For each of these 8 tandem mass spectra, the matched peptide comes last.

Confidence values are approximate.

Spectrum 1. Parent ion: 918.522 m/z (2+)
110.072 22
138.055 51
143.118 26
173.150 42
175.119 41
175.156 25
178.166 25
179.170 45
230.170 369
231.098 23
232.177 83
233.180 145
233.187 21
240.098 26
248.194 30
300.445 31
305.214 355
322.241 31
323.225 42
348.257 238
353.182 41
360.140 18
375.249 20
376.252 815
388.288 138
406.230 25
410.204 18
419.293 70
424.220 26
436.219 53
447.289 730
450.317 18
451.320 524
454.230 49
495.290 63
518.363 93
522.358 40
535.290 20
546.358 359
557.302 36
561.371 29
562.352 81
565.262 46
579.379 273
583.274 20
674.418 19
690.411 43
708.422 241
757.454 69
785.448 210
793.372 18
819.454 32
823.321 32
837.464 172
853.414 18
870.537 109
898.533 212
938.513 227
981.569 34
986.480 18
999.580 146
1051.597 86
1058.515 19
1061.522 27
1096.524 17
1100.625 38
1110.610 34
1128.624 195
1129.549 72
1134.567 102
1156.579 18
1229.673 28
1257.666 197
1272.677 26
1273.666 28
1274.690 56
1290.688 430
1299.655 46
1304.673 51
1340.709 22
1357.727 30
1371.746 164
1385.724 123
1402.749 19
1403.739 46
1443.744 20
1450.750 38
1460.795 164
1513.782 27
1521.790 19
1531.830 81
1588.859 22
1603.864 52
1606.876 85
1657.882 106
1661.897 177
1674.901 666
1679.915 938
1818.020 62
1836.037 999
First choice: [+304.2071]-AAVE[-18.0106]QLTEEQK[+304.2071]
Conf.: 85%
Lower-ranked matches: none found
Mods: a TMTpro tag on the N-terminus, dehydration on E4 and a TMTpro tag on K11
Theoretical neutral mass: 1835.0286 Da
Backbone bonds with an ion: 9 of 10
Assigned peaks:
ion	m/z
int. TE	231.098
int. E[-18.0106]Q	240.098
tag ion	305.214
a1	348.257
int. E[-18.0106]QL	353.182
int. TEE	360.140
b1	376.252
int. AVE[-18.0106]Q	410.204
a2	419.293
b2	447.289
y1	451.320
int. E[-18.0106]QLT	454.230
a3	518.363
b3	546.358
y2-H2O	561.371
y2-NH3	562.352
y2	579.379
y3-H2O	690.411
y3	708.422
a5	757.454
b5	785.448
y4-H2O	819.454
y4	837.464
a6	870.537
b6	898.533
y5	938.513
b7-H2O	981.569
b7	999.580
y6	1051.597
a8	1100.625
b8-H2O	1110.610
b8	1128.624
a9	1229.673
b9	1257.666
y8-H2O	1272.677
y8-NH3	1273.666
y8	1290.688
a10	1357.727
y9-H2O	1371.746
b10	1385.724
y10	1460.795
precursor	1836.037

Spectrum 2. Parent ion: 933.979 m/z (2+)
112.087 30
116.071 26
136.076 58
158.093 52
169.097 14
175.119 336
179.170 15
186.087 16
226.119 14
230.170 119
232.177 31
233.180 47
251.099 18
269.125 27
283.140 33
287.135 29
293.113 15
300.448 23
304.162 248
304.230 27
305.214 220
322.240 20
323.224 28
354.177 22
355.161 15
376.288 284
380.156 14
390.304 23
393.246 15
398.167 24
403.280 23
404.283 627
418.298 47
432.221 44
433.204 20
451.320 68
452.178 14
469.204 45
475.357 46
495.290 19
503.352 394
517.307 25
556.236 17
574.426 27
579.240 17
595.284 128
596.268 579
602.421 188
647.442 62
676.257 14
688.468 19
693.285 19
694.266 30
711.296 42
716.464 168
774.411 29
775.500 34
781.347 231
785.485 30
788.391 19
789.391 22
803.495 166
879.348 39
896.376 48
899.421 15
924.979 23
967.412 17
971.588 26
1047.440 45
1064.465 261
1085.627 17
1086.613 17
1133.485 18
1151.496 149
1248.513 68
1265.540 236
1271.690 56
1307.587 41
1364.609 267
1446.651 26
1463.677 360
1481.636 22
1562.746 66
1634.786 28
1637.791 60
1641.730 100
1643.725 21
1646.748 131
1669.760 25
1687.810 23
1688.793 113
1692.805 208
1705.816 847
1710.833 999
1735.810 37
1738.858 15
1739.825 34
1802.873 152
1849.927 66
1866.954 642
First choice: [+304.2071]-VVVNSPANADYQ[+0.9840]ER
Conf.: 98%
Lower-ranked matches: none found
Mods: a TMTpro tag on the N-terminus and deamidation on Q12
Theoretical neutral mass: 1865.9444 Da
Backbone bonds with an ion: 13 of 13
Assigned peaks:
ion	m/z
R-NH3 immonium	112.087
Y immonium	136.076
y1-NH3	158.093
int. PA	169.097
y1	175.119
int. AN	186.087
int. PAN	283.140
y2-NH3	287.135
int. YQ[+0.9840]	293.113
y2	304.162
tag ion	305.214
int. PANA	354.177
a1	376.288
b1	404.283
y3	433.204
int. PANAD	469.204
a2	475.357
b2	503.352
a3	574.426
y4-NH3	579.240
y4	596.268
b3	602.421
a4	688.468
y5-H2O	693.285
y5-NH3	694.266
y5	711.296
b4	716.464
a5	775.500
b5-H2O	785.485
b5	803.495
y7-NH3	879.348
y7	896.376
precursor-H2O(2+)	924.979
y8	967.412
b7	971.588
y9-NH3	1047.440
y9	1064.465
b8	1085.627
y10-H2O	1133.485
y10	1151.496
y11-NH3	1248.513
y11	1265.540
b10	1271.690
y12	1364.609
y13-NH3	1446.651
y13	1463.677
precursor	1866.954

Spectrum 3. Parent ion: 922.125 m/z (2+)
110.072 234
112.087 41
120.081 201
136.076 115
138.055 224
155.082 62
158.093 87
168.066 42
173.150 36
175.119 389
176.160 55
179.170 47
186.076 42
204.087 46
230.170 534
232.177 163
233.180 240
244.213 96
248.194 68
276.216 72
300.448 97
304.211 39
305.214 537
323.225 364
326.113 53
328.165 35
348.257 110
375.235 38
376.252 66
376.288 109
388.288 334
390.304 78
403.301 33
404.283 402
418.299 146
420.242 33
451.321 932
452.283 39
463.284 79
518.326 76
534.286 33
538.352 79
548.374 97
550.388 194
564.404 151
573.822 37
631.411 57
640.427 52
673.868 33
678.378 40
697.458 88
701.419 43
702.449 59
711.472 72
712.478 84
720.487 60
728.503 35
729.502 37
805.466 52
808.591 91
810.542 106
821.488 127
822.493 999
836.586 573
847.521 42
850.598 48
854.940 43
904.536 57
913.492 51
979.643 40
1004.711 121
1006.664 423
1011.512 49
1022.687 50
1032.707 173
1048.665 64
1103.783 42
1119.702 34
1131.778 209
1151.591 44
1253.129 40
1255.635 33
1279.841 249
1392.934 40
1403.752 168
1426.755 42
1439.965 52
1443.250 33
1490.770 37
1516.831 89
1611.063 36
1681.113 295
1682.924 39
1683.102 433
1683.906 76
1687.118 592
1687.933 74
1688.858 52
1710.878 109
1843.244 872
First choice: [+304.2071]-VK[+304.2071]PVVFLK[+304.2071] selected as M+1
Conf.: 99%
Lower-ranked matches: none found
Mods: a TMTpro tag on the N-terminus, a TMTpro tag on K2 and a TMTpro tag on K8
Theoretical neutral mass: 1841.2324 Da
Backbone bonds with an ion: 6 of 7
Assigned peaks:
ion	m/z
F immonium	120.081
tag ion	305.214
a1	376.288
b1	404.283
y1	451.321
y2	564.404
b6-NH3(2+)	631.411
y3	711.472
y3 isotope	712.478
int. K[+304.2071]PVV	728.503
int. K[+304.2071]PVV isotope	729.502
a2	808.591
y4	810.542
b2	836.586
a4	1004.711
y6	1006.664
b4	1032.707
a5	1103.783
b5	1131.778

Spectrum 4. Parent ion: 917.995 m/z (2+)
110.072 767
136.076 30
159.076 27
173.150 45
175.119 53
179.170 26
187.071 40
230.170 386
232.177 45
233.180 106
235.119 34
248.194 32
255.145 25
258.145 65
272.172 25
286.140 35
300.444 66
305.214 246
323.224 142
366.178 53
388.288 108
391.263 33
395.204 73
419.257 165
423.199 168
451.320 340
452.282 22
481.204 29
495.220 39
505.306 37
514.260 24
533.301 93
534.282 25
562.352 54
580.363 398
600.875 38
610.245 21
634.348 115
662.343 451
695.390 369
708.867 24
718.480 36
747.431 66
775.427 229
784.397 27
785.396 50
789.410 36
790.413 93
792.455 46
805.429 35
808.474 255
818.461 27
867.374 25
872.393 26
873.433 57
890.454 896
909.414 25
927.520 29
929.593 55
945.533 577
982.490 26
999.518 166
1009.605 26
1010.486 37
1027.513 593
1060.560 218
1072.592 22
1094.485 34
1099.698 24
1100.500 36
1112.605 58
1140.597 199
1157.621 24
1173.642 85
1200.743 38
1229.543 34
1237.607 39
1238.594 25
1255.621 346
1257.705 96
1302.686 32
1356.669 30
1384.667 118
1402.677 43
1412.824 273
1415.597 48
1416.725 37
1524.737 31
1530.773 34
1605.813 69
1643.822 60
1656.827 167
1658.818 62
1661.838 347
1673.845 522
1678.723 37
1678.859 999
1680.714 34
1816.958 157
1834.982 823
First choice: [+304.2071]-NNQ[+0.9840]IDHIDEK[+304.2071]
Conf.: 99%
Lower-ranked matches: none found
Mods: a TMTpro tag on the N-terminus, deamidation on Q3 and a TMTpro tag on K10
Theoretical neutral mass: 1833.9718 Da
Backbone bonds with an ion: 9 of 9
Assigned peaks:
ion	m/z
H immonium	110.072
tag ion	305.214
int. IDH	366.178
a1	391.263
b1	419.257
y1	451.320
int. DHID	481.204
int. Q[+0.9840]IDH	495.220
a2	505.306
b6(2+)	514.260
b2	533.301
y2-H2O	562.352
y2	580.363
a3	634.348
b3	662.343
y3	695.390
y9(2+)	708.867
a4	747.431
b4	775.427
y4	808.474
b5-NH3	873.433
b5	890.454
y5-H2O	927.520
y5	945.533
a6	999.518
b6-NH3	1010.486
b6	1027.513
y6	1060.560
a7	1112.605
b7	1140.597
y7	1173.642
b8-H2O	1237.607
b8-NH3	1238.594
b8	1255.621
y8	1302.686
a9	1356.669
b9	1384.667
y9	1416.725
precursor	1834.982

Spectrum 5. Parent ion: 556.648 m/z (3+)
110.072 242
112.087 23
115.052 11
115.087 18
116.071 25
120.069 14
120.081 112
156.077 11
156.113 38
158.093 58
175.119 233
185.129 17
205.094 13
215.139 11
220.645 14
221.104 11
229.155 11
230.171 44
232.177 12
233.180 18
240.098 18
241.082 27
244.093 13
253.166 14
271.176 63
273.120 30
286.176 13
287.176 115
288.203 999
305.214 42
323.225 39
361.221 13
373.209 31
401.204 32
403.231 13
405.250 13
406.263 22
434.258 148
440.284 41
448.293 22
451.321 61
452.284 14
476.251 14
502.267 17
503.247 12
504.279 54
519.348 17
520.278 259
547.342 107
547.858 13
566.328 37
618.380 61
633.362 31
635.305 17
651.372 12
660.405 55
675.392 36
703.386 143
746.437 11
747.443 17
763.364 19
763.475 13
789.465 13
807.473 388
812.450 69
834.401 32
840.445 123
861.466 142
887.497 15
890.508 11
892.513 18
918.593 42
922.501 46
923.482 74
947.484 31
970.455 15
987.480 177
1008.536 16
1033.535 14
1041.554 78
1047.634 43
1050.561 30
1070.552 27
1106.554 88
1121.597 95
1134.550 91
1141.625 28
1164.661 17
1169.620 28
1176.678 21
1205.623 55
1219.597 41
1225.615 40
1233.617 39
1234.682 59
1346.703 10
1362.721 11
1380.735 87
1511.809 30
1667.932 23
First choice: [+304.2071]-K[+304.2071]IYC[+47.9847]TDLR
Conf.: 85%
Lower-ranked matches: none found
Mods: a TMTpro tag on the N-terminus, a TMTpro tag on K1 and trioxidation on C4
Theoretical neutral mass: 1666.9209 Da
Backbone bonds with an ion: 4 of 7
Assigned peaks:
ion	m/z
R-NH3 immonium	112.087
y1-NH3	158.093
y1	175.119
y2-NH3	271.176
y2	288.203
tag ion	305.214
y3	403.231
y4	504.279
b5(2+)	633.362
b4	1164.661
b6-H2O	1362.721
b6	1380.735
precursor	1667.932

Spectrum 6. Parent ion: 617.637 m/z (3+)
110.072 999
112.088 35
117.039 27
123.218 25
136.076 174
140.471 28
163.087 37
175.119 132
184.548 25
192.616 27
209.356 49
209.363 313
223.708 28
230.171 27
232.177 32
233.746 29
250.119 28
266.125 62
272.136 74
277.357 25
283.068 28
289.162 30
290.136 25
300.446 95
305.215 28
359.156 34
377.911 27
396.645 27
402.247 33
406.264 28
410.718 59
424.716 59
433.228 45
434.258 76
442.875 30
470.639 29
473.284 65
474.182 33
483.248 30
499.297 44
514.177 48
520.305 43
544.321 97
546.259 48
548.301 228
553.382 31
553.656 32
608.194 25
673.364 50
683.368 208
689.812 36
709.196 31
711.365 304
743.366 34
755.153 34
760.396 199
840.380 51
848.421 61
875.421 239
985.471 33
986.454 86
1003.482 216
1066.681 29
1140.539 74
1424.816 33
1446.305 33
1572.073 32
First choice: [+304.2071]-Q[+0.9840]NYHQDSEAAINR
Conf.: 98%
Lower-ranked matches: none found
Mods: a TMTpro tag on the N-terminus and deamidation on Q1
Theoretical neutral mass: 1849.8879 Da
Backbone bonds with an ion: 12 of 12
Assigned peaks:
ion	m/z
H immonium	110.072
R-NH3 immonium	112.088
Y immonium	136.076
y1	175.119
int. HQ	266.125
y2-NH3	272.136
y2	289.162
tag ion	305.215
int. SEAA	359.156
y3	402.247
a1	406.264
b4(2+)	424.716
b1	434.258
y4	473.284
a2	520.305
y5	544.321
b6(2+)	546.259
b2	548.301
y6	673.364
a3	683.368
b9(2+)	689.812
b3	711.365
y7-NH3	743.366
y7	760.396
b4	848.421
y8	875.421
y9-H2O	985.471
y9-NH3	986.454
y9	1003.482
y10	1140.539

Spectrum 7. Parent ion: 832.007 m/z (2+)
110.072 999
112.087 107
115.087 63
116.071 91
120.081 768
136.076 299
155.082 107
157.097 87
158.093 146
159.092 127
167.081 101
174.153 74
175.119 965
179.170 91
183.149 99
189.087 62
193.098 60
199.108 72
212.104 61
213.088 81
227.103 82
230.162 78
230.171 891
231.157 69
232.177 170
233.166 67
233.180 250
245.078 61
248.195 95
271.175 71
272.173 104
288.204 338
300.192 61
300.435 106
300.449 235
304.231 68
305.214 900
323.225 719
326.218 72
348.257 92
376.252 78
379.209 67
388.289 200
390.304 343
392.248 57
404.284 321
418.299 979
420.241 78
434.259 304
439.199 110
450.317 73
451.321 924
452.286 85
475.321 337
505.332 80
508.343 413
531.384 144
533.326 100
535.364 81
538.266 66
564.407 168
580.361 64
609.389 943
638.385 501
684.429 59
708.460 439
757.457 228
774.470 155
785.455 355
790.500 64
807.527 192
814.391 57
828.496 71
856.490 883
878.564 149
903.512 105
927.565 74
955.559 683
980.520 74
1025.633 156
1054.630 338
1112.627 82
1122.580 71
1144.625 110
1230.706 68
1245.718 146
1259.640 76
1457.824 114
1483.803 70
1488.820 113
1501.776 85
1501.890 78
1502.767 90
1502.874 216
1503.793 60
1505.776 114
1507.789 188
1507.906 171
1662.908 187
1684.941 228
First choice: [+304.2071]-LGYFAVVTGK[+304.2071]
Conf.: 99%
Lower-ranked matches: none found
Mods: a TMTpro tag on the N-terminus and a TMTpro tag on K10
Theoretical neutral mass: 1662.0002 Da
Backbone bonds with an ion: 9 of 9
Cleavage: one end was not made by the enzyme
Assigned peaks:
ion	m/z
F immonium	120.081
Y immonium	136.076
int. VVT	300.192
tag ion	305.214
a1	390.304
b1	418.299
int. GYFA	439.199
y1	451.321
b2	475.321
y2	508.343
y3	609.389
b3	638.385
y4	708.460
a4	757.457
b4	785.455
y5-NH3	790.500
y5	807.527
a5	828.496
b5	856.490
y6	878.564
a6	927.565
b6	955.559
y7	1025.633
b7	1054.630
y9	1245.718

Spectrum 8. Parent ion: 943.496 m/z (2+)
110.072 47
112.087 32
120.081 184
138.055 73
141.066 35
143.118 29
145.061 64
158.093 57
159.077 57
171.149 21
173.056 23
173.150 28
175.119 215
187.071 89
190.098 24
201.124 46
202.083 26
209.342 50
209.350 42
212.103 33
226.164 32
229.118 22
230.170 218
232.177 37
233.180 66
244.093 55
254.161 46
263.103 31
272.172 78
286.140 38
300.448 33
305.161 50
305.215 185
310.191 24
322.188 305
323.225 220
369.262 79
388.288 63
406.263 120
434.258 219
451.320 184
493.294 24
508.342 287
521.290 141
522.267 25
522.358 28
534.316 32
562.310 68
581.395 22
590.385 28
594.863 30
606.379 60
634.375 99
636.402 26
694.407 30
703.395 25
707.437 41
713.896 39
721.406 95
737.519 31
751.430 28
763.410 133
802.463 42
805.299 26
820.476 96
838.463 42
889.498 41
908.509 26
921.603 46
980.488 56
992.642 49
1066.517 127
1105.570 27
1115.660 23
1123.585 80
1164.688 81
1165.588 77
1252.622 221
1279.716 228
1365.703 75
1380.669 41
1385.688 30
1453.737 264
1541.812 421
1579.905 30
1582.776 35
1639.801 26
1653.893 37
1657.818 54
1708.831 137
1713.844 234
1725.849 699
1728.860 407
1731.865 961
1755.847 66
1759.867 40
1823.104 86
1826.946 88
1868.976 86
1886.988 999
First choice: [+304.2071]-ESISVSSEQLAQ[+0.9840]FR
Conf.: 98%
Lower-ranked matches: none found
Mods: a TMTpro tag on the N-terminus and deamidation on Q12
Theoretical neutral mass: 1884.9754 Da
Backbone bonds with an ion: 9 of 13
Assigned peaks:
ion	m/z
R-NH3 immonium	112.087
F immonium	120.081
y1-NH3	158.093
y1	175.119
y2-NH3	305.161
tag ion	305.215
y2	322.188
a1	406.263
b1	434.258
a2	493.294
b2	521.290
y4	522.267
a3	606.379
b3	634.375
b4-H2O	703.395
b4	721.406
y6	763.410
b5-H2O	802.463
b5	820.476
b6-H2O	889.498
y9	1066.517
b8-H2O	1105.570
b8	1123.585
y10	1165.588
y11	1252.622
y12	1365.703

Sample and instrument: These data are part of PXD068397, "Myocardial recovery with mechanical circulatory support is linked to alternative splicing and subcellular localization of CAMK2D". Organism: Homo sapiens. Digestion was done with trypsin. The peptides were measured on Q Exactive HF-X. Peaks come from MaxQuant's processed lists, in which most multiply charged fragments are given as 1+.